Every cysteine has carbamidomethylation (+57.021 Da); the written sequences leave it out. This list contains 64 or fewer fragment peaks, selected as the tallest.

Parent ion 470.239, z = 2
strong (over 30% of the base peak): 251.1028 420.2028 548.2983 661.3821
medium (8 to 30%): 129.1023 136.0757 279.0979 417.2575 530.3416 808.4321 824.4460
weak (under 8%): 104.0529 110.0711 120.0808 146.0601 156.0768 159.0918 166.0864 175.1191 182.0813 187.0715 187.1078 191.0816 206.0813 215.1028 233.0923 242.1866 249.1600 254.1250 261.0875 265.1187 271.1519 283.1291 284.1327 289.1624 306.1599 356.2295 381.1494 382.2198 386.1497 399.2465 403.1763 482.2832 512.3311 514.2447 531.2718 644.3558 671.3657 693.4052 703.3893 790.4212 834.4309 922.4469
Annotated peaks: 306.1599 -> y2; 420.2028 -> y3; 548.2983 -> y4; 661.3821 -> y5; 824.4460 -> y6; 279.0979 -> b2; 790.4212 -> b6; 403.1763 -> y3-17; 531.2718 -> y4-17; 644.3558 -> y5-17; 261.0875 -> b2-18; 251.1028 -> a2; 242.1866 -> LK internal; 271.1519 -> NR internal; 356.2295 -> LKN internal; 399.2465 -> KNR internal; 512.3311 -> LKNR internal; 104.0529 -> Imm-M; 136.0757 -> Imm-Y
Best match: DYLKNRM - 99%
Modified residues: none
Formula: C40H66N12O12S
Monoisotopic mass: 938.4644 Da
Backbone bonds with an ion: 6 of 6
From protein: Nop domain-containing protein (nol-58, O45012)
Protein's organism: Caenorhabditis elegans
Specificity: one end was not made by the enzyme
Residues whose order the peaks leave open: none

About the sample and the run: The biological material was derived from Caenorhabditis elegans. The sample: strain: syp-4::ha(ie29); gfp::cosa-1(meIs8); genotype: HA-tagged SYP-4, GFP-tagged COSA-1; material: meiotic nuclei from germline; time: young adult (48 hours after L1); medium: peptone-enriched nematode growth medium with E. coli OP50; treatment: bait: anti-HA antibody (SYP-4::HA); extract: anti-HA immunoprecipitation, in-gel digestion. Peptides were generated by digestion with chymotrypsin.